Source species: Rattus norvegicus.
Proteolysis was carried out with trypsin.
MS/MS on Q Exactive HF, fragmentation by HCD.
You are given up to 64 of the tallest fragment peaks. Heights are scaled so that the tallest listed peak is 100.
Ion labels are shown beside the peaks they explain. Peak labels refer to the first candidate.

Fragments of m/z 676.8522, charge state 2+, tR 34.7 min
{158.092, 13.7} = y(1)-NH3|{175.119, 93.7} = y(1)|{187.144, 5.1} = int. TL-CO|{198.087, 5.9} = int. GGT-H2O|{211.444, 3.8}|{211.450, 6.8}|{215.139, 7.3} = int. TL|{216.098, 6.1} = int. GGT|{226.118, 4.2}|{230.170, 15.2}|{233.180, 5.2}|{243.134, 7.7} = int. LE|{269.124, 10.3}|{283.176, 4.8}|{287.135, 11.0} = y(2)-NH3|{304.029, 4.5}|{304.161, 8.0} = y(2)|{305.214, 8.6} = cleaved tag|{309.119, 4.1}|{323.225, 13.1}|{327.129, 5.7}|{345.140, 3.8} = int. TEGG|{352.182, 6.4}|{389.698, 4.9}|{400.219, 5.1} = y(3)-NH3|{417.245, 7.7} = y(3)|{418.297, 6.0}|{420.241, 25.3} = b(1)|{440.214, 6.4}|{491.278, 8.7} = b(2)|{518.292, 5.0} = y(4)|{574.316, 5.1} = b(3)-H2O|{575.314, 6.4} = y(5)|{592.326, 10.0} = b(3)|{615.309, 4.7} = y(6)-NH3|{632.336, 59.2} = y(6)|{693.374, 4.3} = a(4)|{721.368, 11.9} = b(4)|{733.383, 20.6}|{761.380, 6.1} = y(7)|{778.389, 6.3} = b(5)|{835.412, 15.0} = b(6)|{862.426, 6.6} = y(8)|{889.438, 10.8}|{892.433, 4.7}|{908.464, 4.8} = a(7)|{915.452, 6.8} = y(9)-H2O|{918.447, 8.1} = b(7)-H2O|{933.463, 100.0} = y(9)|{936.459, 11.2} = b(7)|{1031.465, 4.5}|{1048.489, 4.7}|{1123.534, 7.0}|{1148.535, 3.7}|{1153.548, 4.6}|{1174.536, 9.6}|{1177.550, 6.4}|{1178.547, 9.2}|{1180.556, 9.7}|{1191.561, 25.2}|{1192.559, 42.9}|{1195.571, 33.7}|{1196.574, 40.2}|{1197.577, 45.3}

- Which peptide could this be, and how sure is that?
  [TMTpro]-DATEGGTLER
Estimated probability: 99%